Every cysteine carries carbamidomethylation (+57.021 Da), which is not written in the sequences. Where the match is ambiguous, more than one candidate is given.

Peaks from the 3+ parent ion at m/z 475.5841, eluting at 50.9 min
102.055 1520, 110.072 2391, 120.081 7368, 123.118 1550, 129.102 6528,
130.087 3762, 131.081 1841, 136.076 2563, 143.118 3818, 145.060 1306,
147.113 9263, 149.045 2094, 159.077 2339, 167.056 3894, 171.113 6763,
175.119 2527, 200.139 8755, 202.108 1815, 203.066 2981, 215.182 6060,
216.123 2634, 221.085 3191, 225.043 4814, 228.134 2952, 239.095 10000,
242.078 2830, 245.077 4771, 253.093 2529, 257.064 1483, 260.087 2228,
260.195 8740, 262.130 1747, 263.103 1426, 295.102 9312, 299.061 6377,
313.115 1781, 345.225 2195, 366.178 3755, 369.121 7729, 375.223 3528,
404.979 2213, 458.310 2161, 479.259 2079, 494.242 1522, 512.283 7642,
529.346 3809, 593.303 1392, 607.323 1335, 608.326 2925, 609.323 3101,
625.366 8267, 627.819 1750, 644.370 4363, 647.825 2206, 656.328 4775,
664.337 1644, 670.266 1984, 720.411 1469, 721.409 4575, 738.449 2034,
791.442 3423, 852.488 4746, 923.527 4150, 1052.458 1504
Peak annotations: 147.113 y(1); 260.195 y(2); 375.223 y(3); 512.283 y(4); 625.366 y(5); 738.449 y(6); 852.488 y(7); 923.527 y(8); 627.819 y(11)^2; 656.328 y(12)^2; 171.113 b(2); 129.102 y(1)-18; 130.087 y(1)-17; 670.266 b(7)-17; 143.118 a(2); 242.078 internal GSD-18; 260.087 internal GSD; 366.178 internal LHD; 479.259 internal ILHD; 102.055 imm(E); 110.072 imm(H)
Top hit: LGSDEANILHDIK, secure, 99%
Calculated mass: 1423.7307 Da
Error: -0.2 ppm
Explained intensity: 39%
Bond coverage: 10 of 12
Protein match: MutS protein homolog 5 (MSH5, Q12175)
Neutral mass: 1423.730 Da
Residues the ladder does not order: S3-E5

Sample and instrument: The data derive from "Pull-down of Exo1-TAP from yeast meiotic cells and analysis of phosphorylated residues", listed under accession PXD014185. The origin of the sample is Saccharomyces cerevisiae. Study of how the Cdc5 kinase phosphorylates the nuclease Exo1 during meiotic recombination in budding yeast. TAP-tagged Exo1 was pulled down from synchronous ndt80-deleted meiotic cells after induction of CDC5, and the gel band was analysed to map phosphorylated residues. Sample conditions: strain: VBD2070; material: meiotic cells; genotype: ndt80 deletion, Exo1-TAP, inducible CDC5; treatment: CDC5 induction; time: 8 h 15 min in meiosis (1 h 15 min after CDC5 induction); medium: sporulation medium; extract: Exo1-TAP pull-down, excised gel band. Proteolytic enzyme: trypsin. These are HCD spectra acquired on Q Exactive HF-X.